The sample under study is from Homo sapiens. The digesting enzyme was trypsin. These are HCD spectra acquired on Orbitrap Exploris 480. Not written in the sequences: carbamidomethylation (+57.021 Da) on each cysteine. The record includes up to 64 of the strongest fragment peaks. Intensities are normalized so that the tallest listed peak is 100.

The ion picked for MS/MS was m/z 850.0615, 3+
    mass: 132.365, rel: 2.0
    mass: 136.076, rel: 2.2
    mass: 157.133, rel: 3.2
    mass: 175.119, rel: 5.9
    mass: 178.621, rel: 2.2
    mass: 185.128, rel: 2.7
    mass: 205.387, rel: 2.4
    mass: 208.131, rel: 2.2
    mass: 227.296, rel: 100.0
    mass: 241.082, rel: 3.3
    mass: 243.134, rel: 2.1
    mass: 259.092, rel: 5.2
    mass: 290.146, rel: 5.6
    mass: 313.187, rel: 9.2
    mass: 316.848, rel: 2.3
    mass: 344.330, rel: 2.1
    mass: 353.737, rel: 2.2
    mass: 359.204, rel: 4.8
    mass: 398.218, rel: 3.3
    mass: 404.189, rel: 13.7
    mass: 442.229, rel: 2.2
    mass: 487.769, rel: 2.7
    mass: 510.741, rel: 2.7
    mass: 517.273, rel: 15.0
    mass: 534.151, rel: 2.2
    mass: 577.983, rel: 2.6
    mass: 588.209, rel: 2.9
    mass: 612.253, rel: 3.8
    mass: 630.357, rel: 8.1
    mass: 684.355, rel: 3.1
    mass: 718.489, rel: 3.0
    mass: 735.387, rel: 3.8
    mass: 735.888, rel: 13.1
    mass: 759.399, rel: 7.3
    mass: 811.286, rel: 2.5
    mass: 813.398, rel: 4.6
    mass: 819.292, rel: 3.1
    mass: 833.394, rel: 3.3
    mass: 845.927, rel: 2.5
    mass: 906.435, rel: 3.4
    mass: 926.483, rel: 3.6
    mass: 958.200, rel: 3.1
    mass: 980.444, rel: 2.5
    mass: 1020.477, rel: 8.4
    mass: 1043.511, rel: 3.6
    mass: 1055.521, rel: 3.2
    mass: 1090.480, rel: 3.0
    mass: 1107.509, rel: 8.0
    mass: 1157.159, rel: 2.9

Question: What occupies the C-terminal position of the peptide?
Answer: R, arginine.

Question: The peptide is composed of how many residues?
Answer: It contains 21 residues.

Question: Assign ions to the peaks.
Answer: 517.273 -> y4; 404.189 -> y3; 313.187 -> b3; 1020.477 -> y8; 630.357 -> y5; 1107.509 -> y9; 759.399 -> y6; 175.119 -> y1; 290.146 -> y2; 813.398 -> b7; 1043.511 -> y9-CH4SO; 926.483 -> b8; 906.435 -> y7; 1055.521 -> b9; 157.133 -> a2; 684.355 -> b6; 1090.480 -> y9-NH3; 510.741 -> y8^2+; 185.128 -> b2; 442.229 -> internal-AQLE

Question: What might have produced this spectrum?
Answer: IAQLEEELEEEQSNM[+15.9949]ELLNDR (confident, 99%)

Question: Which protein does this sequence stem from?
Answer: Myosin-10 (MYH10, P35580), residues 1738 to 1758.

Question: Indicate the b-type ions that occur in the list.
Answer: b2, b3, b6, b7, b8 and b9.

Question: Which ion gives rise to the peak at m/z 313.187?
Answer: m/z 313.187 corresponds to b3, i.e. the first 3 residues (IAQ), charge 1+.